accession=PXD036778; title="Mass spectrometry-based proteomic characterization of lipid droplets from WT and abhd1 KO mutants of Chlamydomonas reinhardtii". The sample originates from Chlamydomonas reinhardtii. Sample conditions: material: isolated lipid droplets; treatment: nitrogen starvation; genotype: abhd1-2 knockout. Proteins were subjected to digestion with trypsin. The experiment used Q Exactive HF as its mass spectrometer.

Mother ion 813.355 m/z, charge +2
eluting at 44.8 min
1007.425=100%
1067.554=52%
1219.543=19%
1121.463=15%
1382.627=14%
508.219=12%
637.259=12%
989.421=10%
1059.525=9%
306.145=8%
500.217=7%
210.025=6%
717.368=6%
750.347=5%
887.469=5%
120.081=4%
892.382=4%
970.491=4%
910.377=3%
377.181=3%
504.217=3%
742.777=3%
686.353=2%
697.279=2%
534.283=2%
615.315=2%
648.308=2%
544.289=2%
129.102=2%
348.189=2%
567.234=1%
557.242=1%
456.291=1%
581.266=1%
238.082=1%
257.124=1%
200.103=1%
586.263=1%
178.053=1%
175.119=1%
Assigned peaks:
| m/z | ion |
|---|---|
| 348.189 | y3 |
| 508.219 | y4 |
| 637.259 | y5 |
| 750.347 | y6 |
| 910.377 | y7 |
| 1007.425 | y8 |
| 504.217 | y8 2+ |
| 1121.463 | y9 |
| 306.145 | b3 |
| 377.181 | b4 |
| 129.102 | y1-H2O |
| 989.421 | y8-H2O |
| 200.103 | int. AQ |
| 500.217 | int. PC[Carbamidomethyl]LE |
| 120.081 | Imm-F |
Ranking:
#1 TGFAQNPC[Carbamidomethyl]LEC[Carbamidomethyl]SNK	0.99
Chemical formula: C66H104N20O24S2
Cleavages seen: 9 of 13
Protein match: Peptidase C14 caspase domain-containing protein (CHLRE_03g184700v5, A8IRH4)
Protein's organism: Chlamydomonas reinhardtii
Precursor neutral mass: 1624.695 Da
Stretches of unproven order: T1-F3, S12-K14